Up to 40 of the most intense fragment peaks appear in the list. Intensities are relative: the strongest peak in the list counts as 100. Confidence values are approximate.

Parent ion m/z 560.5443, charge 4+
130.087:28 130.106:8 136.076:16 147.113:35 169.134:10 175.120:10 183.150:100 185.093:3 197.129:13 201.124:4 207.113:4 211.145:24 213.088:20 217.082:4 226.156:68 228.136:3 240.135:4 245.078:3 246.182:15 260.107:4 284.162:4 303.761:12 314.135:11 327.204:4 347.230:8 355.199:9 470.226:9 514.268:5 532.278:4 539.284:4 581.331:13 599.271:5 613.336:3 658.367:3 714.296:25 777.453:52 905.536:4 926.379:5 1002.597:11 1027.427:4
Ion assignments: y1 +K at 147.113; y2 +V at 246.182; y3 +T at 347.230; y5 +SF at 581.331; y7 +PV at 777.453; y9 +PK at 1002.597; y12++ +PDT at 658.367; b2 +PL at 211.145; y1-NH3 at 130.087; a2 at 183.150; internal PV-CO at 169.134; internal DP-CO at 185.093; internal PV at 197.129; internal TV at 201.124; internal DP at 213.088; internal DT at 217.082; internal PK at 226.156; internal ED at 245.078; internal PVS at 284.162; internal PDT at 314.135; internal TPK at 327.204; internal PKE at 355.199; internal PKED at 470.226; internal PVSFT at 532.278; internal PDTPK at 539.284; internal PKEDE at 599.271; internal PKEDED at 714.296
Possible peptides:
#1 PLPKEDEDPDTPKPVSFTVK, 0.90
Modified residues: none
Precursor error: +2.7 ppm
Explained intensity: 86%
Backbone bonds with an ion: 8 of 19
Cleavage: one end was not made by the enzyme

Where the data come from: This one is from Equus caballus. Sample details: material: dental pulp of cheek tooth; extract: guanidine hydrochloride extract. The protein sample was treated with trypsin for digestion. The peptides were measured on Q Exactive HF.